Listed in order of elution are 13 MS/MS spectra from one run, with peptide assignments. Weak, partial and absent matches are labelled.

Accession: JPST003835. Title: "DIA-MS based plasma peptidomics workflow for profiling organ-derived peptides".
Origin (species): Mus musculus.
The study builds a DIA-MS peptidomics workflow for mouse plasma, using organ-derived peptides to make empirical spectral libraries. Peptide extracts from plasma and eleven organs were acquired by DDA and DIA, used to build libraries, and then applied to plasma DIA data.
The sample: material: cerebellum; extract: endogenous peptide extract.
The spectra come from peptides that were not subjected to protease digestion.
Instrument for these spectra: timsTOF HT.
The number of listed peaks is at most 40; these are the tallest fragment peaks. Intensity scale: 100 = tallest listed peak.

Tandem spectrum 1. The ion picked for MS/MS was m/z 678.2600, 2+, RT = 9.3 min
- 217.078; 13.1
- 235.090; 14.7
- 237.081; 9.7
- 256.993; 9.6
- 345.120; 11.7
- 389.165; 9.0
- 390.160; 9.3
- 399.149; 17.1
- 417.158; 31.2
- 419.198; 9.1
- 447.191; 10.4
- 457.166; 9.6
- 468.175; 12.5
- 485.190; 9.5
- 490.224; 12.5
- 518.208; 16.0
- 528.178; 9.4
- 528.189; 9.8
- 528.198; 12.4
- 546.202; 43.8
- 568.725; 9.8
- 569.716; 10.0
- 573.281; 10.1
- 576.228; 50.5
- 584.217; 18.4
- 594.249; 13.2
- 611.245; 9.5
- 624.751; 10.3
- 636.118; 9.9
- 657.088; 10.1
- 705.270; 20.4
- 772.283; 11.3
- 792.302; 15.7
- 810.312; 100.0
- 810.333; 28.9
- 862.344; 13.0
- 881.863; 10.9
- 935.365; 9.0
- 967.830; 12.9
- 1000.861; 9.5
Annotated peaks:
235.09	y2
584.22	y5
810.31	y7
417.16	b4
546.20	b5
935.37	b8
217.08	y2-H2O
792.30	y7-H2O
399.15	b4-H2O
528.19	b5-H2O
389.17	a4
518.21	a5
576.23	internal PEYGE
705.27	internal PEYGEE
Call: ASEEEPEYGEES (90%)
Modifications: none; Error: +0.4 ppm; Share of listed intensity explained: 56%

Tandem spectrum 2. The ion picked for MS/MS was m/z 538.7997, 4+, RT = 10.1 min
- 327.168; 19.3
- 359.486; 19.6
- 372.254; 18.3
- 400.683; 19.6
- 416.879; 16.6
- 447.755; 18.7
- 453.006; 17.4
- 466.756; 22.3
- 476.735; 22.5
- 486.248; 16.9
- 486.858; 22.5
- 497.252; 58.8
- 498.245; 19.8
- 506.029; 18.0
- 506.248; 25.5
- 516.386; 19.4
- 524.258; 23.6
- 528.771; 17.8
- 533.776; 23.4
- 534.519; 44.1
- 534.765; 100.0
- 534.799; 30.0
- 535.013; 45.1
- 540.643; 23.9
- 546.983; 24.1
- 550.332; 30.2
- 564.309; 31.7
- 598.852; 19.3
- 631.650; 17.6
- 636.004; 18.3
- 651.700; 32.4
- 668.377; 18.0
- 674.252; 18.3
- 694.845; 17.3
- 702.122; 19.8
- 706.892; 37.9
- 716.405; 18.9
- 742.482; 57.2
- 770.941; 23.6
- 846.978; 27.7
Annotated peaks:
516.39	y4
742.48	y6
550.33	y9^2
598.85	y10^2
706.89	y12^2
770.94	y13^2
651.70	y17^3
497.25	b5-H2O
327.17	internal PTQ
Call: QAFPAPKSEPTQQPEKKKI (90%)
Modifications: none; Error: +0.4 ppm; Share of listed intensity explained: 28%

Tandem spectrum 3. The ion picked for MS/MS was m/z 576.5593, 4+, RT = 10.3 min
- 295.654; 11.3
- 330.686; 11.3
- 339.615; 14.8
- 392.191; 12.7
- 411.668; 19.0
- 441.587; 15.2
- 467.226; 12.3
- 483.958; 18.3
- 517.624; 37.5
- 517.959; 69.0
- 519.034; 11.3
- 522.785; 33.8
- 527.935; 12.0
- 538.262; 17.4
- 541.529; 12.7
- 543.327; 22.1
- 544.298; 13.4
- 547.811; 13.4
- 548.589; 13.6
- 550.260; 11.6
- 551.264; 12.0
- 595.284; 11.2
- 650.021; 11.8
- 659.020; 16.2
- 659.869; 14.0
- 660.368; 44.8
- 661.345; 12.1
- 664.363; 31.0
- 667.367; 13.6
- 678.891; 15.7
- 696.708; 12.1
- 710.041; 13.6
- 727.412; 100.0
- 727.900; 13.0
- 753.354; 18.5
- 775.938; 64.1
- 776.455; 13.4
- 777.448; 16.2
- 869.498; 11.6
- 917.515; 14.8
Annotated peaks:
660.37	y6
330.69	y6^2
678.89	y13^2
727.41	y14^2
775.94	y15^2
517.62	y15^3
664.36	y20^3
696.71	y21^3
522.79	y21^4
467.23	b6
753.35	b9
392.19	b5-H2O
550.26	b7-H2O
538.26	internal PPGTAN
517.96	y15^3 13C
Call: ASGPPGTANPPSANPKAKPSRIST (90%)
Modifications: none; Error: +2.2 ppm; Share of listed intensity explained: 58%

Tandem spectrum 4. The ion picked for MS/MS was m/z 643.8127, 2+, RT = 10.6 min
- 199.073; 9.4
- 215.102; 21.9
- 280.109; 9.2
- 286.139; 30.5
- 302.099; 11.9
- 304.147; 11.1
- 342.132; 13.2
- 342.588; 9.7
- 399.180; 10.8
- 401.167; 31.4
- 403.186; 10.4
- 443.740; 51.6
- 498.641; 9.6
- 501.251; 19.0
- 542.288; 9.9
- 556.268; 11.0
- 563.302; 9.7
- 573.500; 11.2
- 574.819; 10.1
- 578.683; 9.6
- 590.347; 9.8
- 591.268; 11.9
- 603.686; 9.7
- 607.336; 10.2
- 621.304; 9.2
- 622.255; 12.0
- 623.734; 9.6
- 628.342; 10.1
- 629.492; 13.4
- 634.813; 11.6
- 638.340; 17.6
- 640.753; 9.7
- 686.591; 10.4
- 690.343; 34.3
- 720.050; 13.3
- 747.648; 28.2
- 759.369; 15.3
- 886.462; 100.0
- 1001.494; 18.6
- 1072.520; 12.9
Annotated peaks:
591.27	y5
690.34	y6
886.46	y8
443.74	y8^2
1001.49	y9
501.25	y9^2
1072.52	y10
215.10	b2
286.14	b3
401.17	b4
634.81	parent-H2O^2
302.10	internal DAD
Call: VDADPVVDNSQK (90%)
Modifications: none; Error: -3.2 ppm; Share of listed intensity explained: 52%

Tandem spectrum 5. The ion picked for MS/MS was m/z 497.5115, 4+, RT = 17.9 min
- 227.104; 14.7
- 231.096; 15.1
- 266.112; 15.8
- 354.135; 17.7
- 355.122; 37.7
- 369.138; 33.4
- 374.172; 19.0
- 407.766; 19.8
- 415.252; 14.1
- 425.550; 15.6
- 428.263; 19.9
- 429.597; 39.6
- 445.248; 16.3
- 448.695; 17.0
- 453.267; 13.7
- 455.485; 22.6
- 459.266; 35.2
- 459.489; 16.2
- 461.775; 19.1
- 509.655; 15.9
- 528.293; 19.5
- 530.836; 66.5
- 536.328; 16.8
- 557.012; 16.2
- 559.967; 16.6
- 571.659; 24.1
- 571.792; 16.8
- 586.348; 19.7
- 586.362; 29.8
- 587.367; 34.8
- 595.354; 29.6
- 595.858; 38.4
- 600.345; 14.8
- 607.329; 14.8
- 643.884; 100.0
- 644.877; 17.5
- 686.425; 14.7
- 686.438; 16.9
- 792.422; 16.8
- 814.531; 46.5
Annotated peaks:
459.27	y4
587.37	y5
686.43	y6
814.53	y7
407.77	y7^2
530.84	y9^2
595.35	y10^2
643.88	y11^2
429.60	y11^3
453.27	y12^3
586.35	y10-H2O^2
792.42	y14-NH3^2
369.14	b3-H2O
231.10	a2
227.10	internal PE
374.17	internal PEF
595.86	y10^2 13C
Call: EEQENAPEFVKVKGNLR (99%)
Modifications: none; Error: -0.1 ppm; Share of listed intensity explained: 56%

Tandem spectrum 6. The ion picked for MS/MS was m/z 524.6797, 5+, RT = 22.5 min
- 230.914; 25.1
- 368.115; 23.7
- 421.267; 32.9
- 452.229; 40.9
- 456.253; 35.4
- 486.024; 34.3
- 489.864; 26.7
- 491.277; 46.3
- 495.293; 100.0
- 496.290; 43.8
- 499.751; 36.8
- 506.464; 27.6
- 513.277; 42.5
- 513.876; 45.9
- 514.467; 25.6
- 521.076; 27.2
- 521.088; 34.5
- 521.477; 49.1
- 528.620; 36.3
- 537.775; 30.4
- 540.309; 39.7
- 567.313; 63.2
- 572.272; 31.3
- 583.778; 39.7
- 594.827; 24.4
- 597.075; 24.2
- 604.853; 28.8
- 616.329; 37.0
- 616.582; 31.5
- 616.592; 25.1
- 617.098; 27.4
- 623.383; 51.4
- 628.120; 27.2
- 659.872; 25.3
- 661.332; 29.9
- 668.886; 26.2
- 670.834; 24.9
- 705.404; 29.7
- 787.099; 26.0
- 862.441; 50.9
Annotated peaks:
495.29	y4
623.38	y5
540.31	y9^2
668.89	y11^2
567.31	y14^3
513.28	y22^5
659.87	y11-H2O^2
572.27	b6-H2O
583.78	b11-H2O^2
521.08	parent-H2O^5
Call: GTSKESAMKTYVEKVDELKKKYG (60%)

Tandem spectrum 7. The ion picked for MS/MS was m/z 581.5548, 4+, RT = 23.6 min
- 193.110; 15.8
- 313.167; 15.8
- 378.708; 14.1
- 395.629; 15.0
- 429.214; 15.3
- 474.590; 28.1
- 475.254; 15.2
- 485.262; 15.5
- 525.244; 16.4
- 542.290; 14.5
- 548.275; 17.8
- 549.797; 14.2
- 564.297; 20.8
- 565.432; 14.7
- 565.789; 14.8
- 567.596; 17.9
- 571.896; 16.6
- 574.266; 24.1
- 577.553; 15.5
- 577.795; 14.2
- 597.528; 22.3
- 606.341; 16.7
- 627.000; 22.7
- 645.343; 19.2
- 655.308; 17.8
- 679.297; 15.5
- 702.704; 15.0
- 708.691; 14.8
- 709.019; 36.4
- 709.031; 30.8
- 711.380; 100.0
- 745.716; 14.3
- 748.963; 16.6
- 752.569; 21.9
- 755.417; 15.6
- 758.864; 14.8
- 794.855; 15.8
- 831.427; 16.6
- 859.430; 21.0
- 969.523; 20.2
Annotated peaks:
755.42	y6
969.52	y8
485.26	y8^2
711.38	y12^2
474.59	y12^3
708.69	y18^3
645.34	b6
831.43	y14-NH3^2
313.17	b3-H2O
709.02	y18^3 13C
709.03	y18^3 13C
Call: AKMDAKQEPNLQVDHMNLLK (90%)
Modifications: none; Error: +3.3 ppm; Share of listed intensity explained: 39%

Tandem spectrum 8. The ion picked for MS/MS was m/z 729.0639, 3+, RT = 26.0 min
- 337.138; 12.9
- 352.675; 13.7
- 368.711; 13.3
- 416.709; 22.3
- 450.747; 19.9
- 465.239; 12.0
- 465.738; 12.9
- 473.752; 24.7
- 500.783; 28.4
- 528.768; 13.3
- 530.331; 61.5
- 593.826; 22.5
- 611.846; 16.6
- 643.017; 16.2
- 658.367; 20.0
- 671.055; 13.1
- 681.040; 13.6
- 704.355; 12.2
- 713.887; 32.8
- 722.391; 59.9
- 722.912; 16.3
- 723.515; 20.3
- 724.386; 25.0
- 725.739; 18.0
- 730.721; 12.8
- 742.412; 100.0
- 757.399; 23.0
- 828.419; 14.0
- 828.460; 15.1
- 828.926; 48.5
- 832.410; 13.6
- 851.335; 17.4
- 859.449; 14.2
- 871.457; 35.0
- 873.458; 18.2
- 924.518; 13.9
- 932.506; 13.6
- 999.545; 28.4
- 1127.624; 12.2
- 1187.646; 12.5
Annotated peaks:
530.33	y4
742.41	y6
871.46	y7
999.55	y8
1127.62	y9
704.36	b6
352.68	b6^2
832.41	b7
416.71	b7^2
593.83	b10^2
722.39	b12^2
828.42	b14^2
724.39	y6-H2O
611.85	y10-H2O^2
713.89	b12-NH3^2
Call: ASFQRNQLLQKEPDLRLE (90%)
Modifications: none; Error: +2.2 ppm; Share of listed intensity explained: 51%

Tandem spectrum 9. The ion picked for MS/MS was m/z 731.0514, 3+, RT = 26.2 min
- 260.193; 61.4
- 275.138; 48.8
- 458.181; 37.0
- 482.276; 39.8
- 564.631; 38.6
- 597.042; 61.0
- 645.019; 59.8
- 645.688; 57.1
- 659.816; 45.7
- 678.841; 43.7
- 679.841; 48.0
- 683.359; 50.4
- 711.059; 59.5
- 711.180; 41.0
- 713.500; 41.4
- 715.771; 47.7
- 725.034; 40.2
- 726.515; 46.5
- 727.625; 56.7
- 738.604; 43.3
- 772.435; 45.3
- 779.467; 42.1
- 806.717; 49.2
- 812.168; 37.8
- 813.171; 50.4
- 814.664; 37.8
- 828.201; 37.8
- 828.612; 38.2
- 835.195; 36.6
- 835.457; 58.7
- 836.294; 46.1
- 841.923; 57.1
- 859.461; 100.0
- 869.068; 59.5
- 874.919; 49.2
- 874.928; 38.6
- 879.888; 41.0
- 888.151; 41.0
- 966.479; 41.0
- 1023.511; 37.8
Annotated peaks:
260.19	y2
835.46	y7
482.28	y8^2
859.46	y14^2
645.02	y16^3
683.36	y17^3
678.84	b11^2
966.48	b16^2
725.03	parent-H2O^3
Call: [Acetyl]-TDSKYFTTNKKGEIFELK (60%)

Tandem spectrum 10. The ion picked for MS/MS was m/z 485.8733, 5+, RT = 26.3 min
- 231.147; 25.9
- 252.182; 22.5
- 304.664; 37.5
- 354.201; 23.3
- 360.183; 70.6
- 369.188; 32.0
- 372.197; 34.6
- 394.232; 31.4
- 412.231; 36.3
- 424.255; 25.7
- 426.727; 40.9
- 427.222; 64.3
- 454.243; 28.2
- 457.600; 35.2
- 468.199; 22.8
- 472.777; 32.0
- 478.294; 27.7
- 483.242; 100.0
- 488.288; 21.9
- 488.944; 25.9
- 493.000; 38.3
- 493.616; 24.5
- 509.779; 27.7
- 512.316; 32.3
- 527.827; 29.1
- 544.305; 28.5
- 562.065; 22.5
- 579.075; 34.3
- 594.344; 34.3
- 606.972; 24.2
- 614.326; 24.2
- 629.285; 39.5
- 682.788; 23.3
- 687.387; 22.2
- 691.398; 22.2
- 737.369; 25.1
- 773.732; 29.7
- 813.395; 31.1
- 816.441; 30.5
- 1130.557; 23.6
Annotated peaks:
816.44	y8
472.78	y9^2
412.23	b4
737.37	b7
369.19	b7^2
483.24	b9^2
360.18	b7-H2O^2
Call: [Acetyl]-AAARHSTLDFKLGAKADGEAILK (60%)

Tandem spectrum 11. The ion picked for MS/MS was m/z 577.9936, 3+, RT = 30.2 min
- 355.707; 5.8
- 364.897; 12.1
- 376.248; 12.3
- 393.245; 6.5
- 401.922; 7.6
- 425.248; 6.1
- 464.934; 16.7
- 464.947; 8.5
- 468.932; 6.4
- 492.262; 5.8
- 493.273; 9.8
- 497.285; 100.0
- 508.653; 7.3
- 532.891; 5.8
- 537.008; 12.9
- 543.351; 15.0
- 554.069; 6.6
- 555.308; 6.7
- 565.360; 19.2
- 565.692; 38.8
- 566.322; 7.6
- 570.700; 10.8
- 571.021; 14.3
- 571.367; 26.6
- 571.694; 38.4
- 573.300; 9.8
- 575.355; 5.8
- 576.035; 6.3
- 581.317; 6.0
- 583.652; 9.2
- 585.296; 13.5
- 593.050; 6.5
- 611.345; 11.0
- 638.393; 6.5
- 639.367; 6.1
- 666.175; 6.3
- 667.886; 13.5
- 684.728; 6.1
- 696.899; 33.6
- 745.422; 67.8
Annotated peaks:
638.39	y5
376.25	y6^2
696.90	y12^2
464.93	y12^3
745.42	y13^2
497.29	y13^3
493.27	y4-NH3
639.37	y11-H2O^2
Call: [Acetyl]-SLPPEKASELKQLIH (90%)
Modifications: acetylation on the N-terminus; Error: +1.3 ppm; Share of listed intensity explained: 41%

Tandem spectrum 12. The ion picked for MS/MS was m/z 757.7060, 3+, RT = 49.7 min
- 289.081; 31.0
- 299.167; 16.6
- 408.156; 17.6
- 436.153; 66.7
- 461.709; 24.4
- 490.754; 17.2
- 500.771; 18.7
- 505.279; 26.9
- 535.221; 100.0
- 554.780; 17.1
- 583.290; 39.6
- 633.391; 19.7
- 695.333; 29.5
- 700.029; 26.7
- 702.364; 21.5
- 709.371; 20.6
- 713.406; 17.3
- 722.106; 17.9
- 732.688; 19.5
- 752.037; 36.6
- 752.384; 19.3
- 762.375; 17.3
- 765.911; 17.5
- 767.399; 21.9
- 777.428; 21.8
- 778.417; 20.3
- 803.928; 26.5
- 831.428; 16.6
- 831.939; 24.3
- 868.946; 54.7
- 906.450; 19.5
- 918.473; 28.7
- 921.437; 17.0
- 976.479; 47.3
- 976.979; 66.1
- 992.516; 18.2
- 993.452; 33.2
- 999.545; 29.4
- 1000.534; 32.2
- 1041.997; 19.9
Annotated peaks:
505.28	y5
490.75	y9^2
554.78	y11^2
583.29	y12^2
868.95	y17^2
918.47	y18^2
289.08	b2
436.15	b3
535.22	b4
461.71	b7^2
993.45	b8
976.48	b18^2
1042.00	b19^2
752.38	b14-NH3^2
408.16	a3
752.04	parent-NH3^3
976.98	b18^2 13C
Call: [Acetyl]-MDFVMKQALGGATKDMGKMLG (99%)
Modifications: acetylation on the N-terminus; Error: +1.3 ppm; Share of listed intensity explained: 57%

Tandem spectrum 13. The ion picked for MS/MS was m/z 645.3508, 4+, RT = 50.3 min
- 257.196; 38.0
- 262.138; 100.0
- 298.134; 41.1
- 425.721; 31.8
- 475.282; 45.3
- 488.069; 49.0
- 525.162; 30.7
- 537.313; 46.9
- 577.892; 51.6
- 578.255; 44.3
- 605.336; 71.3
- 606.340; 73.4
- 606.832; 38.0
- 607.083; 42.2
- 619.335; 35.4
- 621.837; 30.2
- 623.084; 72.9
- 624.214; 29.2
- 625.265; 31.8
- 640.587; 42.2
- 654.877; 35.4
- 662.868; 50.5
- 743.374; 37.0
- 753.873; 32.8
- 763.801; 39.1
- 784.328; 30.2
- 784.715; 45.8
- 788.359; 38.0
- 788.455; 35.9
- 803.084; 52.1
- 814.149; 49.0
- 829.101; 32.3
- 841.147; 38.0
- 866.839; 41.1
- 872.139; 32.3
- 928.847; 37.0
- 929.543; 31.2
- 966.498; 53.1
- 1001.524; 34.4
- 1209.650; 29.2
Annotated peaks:
262.14	y2
537.31	y4
475.28	y8^2
1209.65	y10
605.34	y10^2
654.88	y11^2
743.37	b6
Call: ATDWRLILDWVPYINGKFKKD (90%)
Modifications: none; Error: -0.1 ppm; Share of listed intensity explained: 21%